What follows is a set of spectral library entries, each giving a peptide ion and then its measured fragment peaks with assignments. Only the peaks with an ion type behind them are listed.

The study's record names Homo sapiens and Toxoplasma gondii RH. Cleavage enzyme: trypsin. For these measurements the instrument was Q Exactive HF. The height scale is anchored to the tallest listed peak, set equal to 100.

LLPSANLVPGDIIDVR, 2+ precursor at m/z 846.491
    274.19; 6 = y2
    370.17; 4 = int. PSAN
    483.26; 7 = int. PSANL
    579.31; 1 = b6-NH3
    582.33; 4 = int. PSANLV
    611.30; 1 = int. PGDIID
    615.38; 8 = y5
    787.43; 2 = y7
    867.46; 2 = y8-NH3
    884.48; 100 = y8
    983.55; 29 = y9
    1096.63; 11 = y10
    1210.68; 16 = y11
    1281.72; 7 = y12
    1368.76; 8 = y13
    1465.81; 13 = y14
Reliability: 0.99

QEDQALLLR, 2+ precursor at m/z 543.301
    158.09; 6 = y1-NH3
    175.12; 30 = y1
    240.10; 9 = b2-H2O
    288.20; 13 = y2
    355.12; 13 = b3-H2O
    401.29; 16 = y3
    484.17; 8 = b4-NH3
    514.37; 32 = y4
    534.30; 29 = precursor-H2O++
    585.41; 44 = y5
    696.44; 16 = y6-NH3
    713.47; 30 = y6
    828.51; 100 = y7
Reliability: 0.99